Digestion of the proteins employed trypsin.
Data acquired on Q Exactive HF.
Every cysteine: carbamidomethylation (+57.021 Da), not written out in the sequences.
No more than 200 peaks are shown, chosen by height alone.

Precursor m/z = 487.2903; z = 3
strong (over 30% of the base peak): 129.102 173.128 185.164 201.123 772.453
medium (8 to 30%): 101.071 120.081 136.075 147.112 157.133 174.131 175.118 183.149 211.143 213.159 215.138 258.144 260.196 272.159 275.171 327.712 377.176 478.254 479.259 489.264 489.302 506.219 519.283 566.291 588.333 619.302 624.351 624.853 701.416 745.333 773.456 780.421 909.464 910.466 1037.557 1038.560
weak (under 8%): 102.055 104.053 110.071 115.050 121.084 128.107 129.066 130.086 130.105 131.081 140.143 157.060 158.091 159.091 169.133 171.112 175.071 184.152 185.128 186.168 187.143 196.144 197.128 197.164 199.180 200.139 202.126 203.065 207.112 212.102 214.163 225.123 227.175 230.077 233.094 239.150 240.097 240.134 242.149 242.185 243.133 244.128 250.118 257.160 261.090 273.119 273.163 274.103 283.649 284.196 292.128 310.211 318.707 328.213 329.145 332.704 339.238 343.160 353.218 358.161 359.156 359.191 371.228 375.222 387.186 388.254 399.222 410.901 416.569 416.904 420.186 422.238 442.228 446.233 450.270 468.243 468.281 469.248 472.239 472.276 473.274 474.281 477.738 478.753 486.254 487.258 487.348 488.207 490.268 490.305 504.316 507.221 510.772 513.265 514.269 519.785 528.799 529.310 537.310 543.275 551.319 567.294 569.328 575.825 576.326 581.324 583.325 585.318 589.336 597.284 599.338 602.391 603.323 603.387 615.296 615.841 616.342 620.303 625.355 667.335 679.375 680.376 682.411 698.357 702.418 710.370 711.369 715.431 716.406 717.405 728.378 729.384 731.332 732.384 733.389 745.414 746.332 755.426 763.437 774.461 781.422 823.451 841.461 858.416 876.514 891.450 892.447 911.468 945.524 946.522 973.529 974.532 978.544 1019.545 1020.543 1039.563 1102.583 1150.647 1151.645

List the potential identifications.
* LVPLKETISGFQK	confident, 99%

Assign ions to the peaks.
immonium Q = 101.071 | immonium E = 102.055 | immonium F = 120.081 | immonium F 13C = 121.084 | y1-H2O = 129.102 | y1-NH3 = 130.086 | y1-H2O 13C = 130.105 | y1 = 147.112 | a2 = 185.164 | a2 13C = 186.168 | b2 = 213.159 | b2 13C = 214.163 | y4²⁺ = 240.134 | y2-H2O = 257.160 | y2-NH3 = 258.144 | y2 = 275.171 | y5²⁺ = 283.649 | internal-SGF = 292.128 | b3 = 310.211 | internal-PLK = 339.238 | internal-LKE-H2O = 353.218 | internal-KET = 359.191 | internal-LKE = 371.228 | y11³⁺ = 416.569 | y11³⁺ 13C = 416.904 | internal-SGFQ = 420.186 | y3 = 422.238 | y8-H2O²⁺ = 446.233 | internal-PLKE = 468.281 | internal-LKET = 472.276 | y4 = 479.259 | y9-NH3²⁺ = 510.772 | y9²⁺ = 519.283 | y9²⁺ 13C = 519.785 | y5 = 566.291 | y5 13C = 567.294 | internal-PLKET = 569.328 | y10²⁺ = 575.825 | y10²⁺ 13C = 576.326 | y11-NH3²⁺ = 615.841 | y11-NH3²⁺ 13C = 616.342 | y11²⁺ = 624.351 | y11²⁺ 13C = 624.853 | y11²⁺ 13C2 = 625.355 | y6 = 679.375 | y6 13C = 680.376 | internal-PLKETI = 682.411 | y7 = 780.421 | y7 13C = 781.422 | y8-H2O = 891.450 | y8-H2O 13C = 892.447 | y8 = 909.464 | y8 13C = 910.466 | y8 13C2 = 911.468 | y9-H2O = 1019.545 | y9-H2O 13C = 1020.543 | y9 = 1037.557 | y9 13C = 1038.560 | y9 13C2 = 1039.563 | y10 = 1150.647 | y10 13C = 1151.645
Apparently also in the isolation window: SDALKDDIITLQK/3 at m/z 487.27, with b2 = 203.065 | b3 = 274.103 | b4 = 387.186 | y3 = 388.254 | y4 = 489.302 | b7 = 745.333 | b8 = 858.416 | y8 = 945.524